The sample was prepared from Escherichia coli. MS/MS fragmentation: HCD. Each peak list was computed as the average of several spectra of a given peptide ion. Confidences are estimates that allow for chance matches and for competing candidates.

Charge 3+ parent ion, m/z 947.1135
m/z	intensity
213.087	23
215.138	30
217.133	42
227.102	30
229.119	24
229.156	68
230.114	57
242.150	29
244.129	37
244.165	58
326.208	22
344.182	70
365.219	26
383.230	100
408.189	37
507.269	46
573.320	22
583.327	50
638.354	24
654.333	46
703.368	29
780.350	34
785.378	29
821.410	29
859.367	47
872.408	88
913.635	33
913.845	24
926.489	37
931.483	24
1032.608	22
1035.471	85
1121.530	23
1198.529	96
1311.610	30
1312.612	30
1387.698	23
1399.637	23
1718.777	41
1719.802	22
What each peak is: y4 (507.27), y5 +F (654.33), y6 +M (785.38), y7 +S (872.41), y8 +Y (1035.47), y9 +Y (1198.53), y10 +I (1311.61), y13 +PFY (1718.78), b7 (780.35), b10 +PMI (1121.53), internal PFY (408.19), y10 isotope (1312.61), y13 isotope (1719.80)
Interpretation: SYSTNNLPMIPFYIYYSMFGFQR (fairly high)
Elemental formula: C135H187N29O35S2
Monoisotopic mass: 2838.3186 Da
Intensity explained: 38%
Protein match: Pyruvate dehydrogenase E1 component (aceE, P0AFG8)
Residues: 585-607
Species: Escherichia coli
Residues the ladder does not order: S1-L7, P8-I10, P11-Y13, G20-R23